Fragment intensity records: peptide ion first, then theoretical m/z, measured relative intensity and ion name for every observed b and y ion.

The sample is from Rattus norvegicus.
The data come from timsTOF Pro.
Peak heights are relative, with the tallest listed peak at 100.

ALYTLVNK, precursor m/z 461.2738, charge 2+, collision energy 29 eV
261.156	66	y2+
360.224	86	y3+
449.239	60	b4+
473.308	78	y4+
574.356	100	y5+
737.419	76	y6+
850.503	44	y7+

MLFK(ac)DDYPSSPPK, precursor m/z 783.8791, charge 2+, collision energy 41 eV
244.166	100	y2+
341.218	50	y3+
392.200	76	b3+
428.250	83	y4+
515.282	68	y5+
562.306	77	b4+
612.335	82	y6+
677.333	47	b5+
775.398	38	y7+
890.425	88	y8+
955.423	26	b7+
1005.452	73	y9+
1175.558	60	y10+
1322.626	10	y11+

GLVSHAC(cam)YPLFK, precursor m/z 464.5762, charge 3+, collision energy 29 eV
294.181	38	y2+
504.318	73	y4+
518.258	49	y8++
561.774	100	y9++
611.308	82	y10++
667.381	34	y5+
725.340	50	b7+
827.412	53	y6+
888.403	45	b8+
898.449	31	y7+
1035.508	9	y8+

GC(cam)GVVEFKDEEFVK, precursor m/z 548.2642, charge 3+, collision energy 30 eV
218.059	52	b2+
473.218	35	b5+
522.292	38	y4+
585.787	69	y9++
602.260	61	b6+
635.322	60	y10++
651.335	100	y5+
684.856	65	y11++
713.367	65	y12++
766.362	79	y6+
894.457	19	y7+
1041.525	74	y8+
1170.568	37	y9+
1269.636	29	y10+

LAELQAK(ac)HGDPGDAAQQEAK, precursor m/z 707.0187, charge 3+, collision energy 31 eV
302.158	35	y5++
314.171	58	b3+
347.193	29	y3+
373.196	92	y7++
427.255	55	b4+
475.251	66	y4+
495.772	49	b9++
507.746	61	y10++
553.285	6	b10++
555.314	55	b5+
565.260	100	y11++
601.812	68	b11++
603.310	35	y5+
626.351	41	b6+
630.323	45	b12++
662.300	51	y13++
674.347	49	y6+
687.836	47	b13++
723.355	49	b14++
745.384	44	y7+
747.353	61	y14++
782.871	55	y15++
846.900	97	y16++
860.411	35	y8+
903.442	58	y17++
917.432	43	y9+
933.515	41	b8+
951.453	37	b18++
967.964	87	y18++
1003.482	85	y19++
1014.485	58	y10+
1105.564	33	b10+
1129.512	35	y11+
1186.533	18	y12+
1323.592	5	y13+

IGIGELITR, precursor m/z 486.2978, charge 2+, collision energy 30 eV
276.167	19	y2+
389.251	90	y3+
502.335	50	y4+
583.345	28	b6+
631.377	25	y5+
688.399	100	y6+
801.483	59	y7+
858.504	79	y8+

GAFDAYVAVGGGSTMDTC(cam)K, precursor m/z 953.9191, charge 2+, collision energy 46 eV
391.161	17	b4+
408.191	54	y3+
462.198	42	b5+
523.218	54	y4+
625.262	46	b6+
654.259	57	y5+
724.330	40	b7+
755.306	46	y6+
795.367	38	b8+
842.338	42	y7+
894.436	59	b9+
899.360	39	y8+
951.457	38	b10+
956.381	33	y9+
1013.403	100	y10+
1112.471	35	y11+
1183.508	43	y12+
1282.577	32	y13+
1445.640	31	y14+

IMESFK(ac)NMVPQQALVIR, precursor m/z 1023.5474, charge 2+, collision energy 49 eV
288.203	15	y2+
374.174	10	b3+
387.271	15	y3+
461.206	13	b4+
500.355	16	y4+
571.393	13	y5+
608.275	13	b5+
699.451	18	y6+
778.380	18	b6+
827.510	13	y7+
892.423	10	b7+
924.562	100	y8+
1023.464	13	b8+
1023.631	30	y9+
1122.532	11	b9+
1154.671	17	y10+
1268.714	14	y11+
1347.644	4	b11+
1438.820	11	y12+
1475.702	6	b12+

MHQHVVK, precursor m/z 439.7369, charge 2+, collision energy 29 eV
246.181	100	y2+
482.309	89	y4+
534.224	70	b4+
610.367	77	y5+
633.293	86	b5+
747.426	67	y6+